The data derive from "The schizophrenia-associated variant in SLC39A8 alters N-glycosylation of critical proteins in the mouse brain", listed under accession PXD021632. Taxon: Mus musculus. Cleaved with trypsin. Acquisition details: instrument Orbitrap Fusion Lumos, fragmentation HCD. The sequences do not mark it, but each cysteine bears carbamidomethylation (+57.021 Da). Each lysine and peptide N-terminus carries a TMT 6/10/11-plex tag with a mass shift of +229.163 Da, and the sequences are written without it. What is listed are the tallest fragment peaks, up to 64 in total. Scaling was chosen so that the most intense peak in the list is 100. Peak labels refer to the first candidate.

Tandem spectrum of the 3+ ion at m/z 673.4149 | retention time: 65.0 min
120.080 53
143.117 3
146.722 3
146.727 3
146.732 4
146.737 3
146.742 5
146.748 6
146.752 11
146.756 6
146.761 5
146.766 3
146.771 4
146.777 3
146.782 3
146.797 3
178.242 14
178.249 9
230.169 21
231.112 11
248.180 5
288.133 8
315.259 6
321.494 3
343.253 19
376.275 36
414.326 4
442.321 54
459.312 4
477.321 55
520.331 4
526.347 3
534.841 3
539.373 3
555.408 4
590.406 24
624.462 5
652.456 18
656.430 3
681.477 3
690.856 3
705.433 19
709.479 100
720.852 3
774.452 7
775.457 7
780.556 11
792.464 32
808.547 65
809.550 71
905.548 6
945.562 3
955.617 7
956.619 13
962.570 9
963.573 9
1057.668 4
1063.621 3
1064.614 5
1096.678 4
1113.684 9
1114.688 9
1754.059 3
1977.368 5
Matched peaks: 376.275 = y1+ | 477.321 = y2+ | 590.406 = y3+ | 705.433 = y4+ | 792.464 = y5+ | 905.548 = y6+ | 962.570 = y7+ | 1063.621 = y8+ | 343.253 = b1+ | 442.321 = b2+ | 539.373 = b3+ | 652.456 = b4+ | 709.479 = b5+ | 808.547 = b6+ | 955.617 = b7+ | 1113.684 = b9+ | 459.312 = y2-H2O+ | 774.452 = y5-H2O+ | 315.259 = a1+ | 414.326 = a2+ | 624.462 = a4+ | 681.477 = a5+ | 780.556 = a6+ | 120.080 = immonium F | 230.169 = whole tag | 963.573 = y7+ 13C | 1114.688 = b9+ 13C
First choice: LVPLGVFTGLSN[Deamidated]LTK
ID confidence: almost certain
Other contenders: nothing close
Formula: C89[13C]8H162N18[15N]2O25
Calculated mass: 2017.2229 Da
Cleavages seen: 14 of 14
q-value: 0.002
From protein: Leucine-rich repeat and immunoglobulin-like domain-containing nogo receptor-interacting protein 2 (Lingo2, Q3URE9)
Precursor neutral mass: 2017.223 Da
Stretches of unproven order: none